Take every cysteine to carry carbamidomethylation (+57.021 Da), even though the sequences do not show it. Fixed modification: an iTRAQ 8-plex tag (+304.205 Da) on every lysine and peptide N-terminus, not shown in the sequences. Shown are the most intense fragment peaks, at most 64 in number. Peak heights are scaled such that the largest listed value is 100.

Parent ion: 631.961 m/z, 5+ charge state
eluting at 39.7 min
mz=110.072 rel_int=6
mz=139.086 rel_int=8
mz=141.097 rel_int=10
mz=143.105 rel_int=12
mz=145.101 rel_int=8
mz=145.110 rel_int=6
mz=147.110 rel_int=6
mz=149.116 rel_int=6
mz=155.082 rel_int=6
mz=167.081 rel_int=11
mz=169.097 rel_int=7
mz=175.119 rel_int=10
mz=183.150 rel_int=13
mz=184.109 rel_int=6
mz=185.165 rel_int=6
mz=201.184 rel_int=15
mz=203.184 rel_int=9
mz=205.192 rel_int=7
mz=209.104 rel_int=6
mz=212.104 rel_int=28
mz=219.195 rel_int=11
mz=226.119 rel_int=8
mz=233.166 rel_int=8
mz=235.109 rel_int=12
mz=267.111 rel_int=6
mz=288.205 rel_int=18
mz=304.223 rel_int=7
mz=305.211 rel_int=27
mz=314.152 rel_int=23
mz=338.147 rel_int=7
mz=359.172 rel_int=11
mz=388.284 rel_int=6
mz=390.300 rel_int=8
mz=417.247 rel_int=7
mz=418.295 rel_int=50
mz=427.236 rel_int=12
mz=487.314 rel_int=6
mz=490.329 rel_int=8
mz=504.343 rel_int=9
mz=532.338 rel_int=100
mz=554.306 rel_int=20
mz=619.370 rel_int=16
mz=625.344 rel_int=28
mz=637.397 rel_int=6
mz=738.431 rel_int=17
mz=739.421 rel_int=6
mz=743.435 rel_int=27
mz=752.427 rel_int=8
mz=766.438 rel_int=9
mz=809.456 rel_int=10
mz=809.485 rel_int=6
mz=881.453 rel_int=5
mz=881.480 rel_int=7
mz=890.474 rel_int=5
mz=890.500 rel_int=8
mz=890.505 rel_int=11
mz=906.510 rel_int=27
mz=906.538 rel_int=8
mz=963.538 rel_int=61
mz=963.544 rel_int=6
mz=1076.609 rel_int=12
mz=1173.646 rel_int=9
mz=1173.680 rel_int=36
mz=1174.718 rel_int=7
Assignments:
y1 +R: 175.119
y2 +L: 288.205
y3 +E: 417.247
y4 +H: 554.306
y5 +A: 625.344
y6 +L: 738.431
y7 +A: 809.456
y8 +P: 906.510
y9 +G: 963.538
y10 +L: 1076.609
y11 +P: 1173.680
b1 +L: 418.295
b2 +N: 532.338
b4 +PN: 743.435
b5 +F: 890.505
a1: 390.300
a2: 504.343
internal-GP: 155.082
internal-PA: 169.097
internal-NP-CO: 184.109
internal-AH: 209.104
internal-NP: 212.104
internal-GPA: 226.119
internal-HE: 267.111
internal-AHE: 338.147
internal-PNF: 359.172
internal-GK: 490.329
internal-GKE: 619.370
internal-FGK: 637.397
internal-DFGK: 752.427
internal-FGKE: 766.438
H immonium: 110.072
intact tag: 305.211
ID: LNPNFLVDFGKEPLGPALAHELR [almost certain]
Calculated mass: 3154.7753 Da
Explained intensity: 69%
Backbone bonds with an ion: 15 of 22
Source protein: Methanethiol oxidase (SELENBP1, A0ABI7Z859)
Position in protein: 447-469
Taxon: Felis catus
Precursor neutral mass: 3154.769 Da

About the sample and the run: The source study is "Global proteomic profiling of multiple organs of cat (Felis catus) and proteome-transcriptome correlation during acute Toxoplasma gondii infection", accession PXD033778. The analysed material came from Felis catus. Recorded for this sample: time: 7 days post-infection. The proteins underwent trypsin digestion. The instrument was TripleTOF 5600.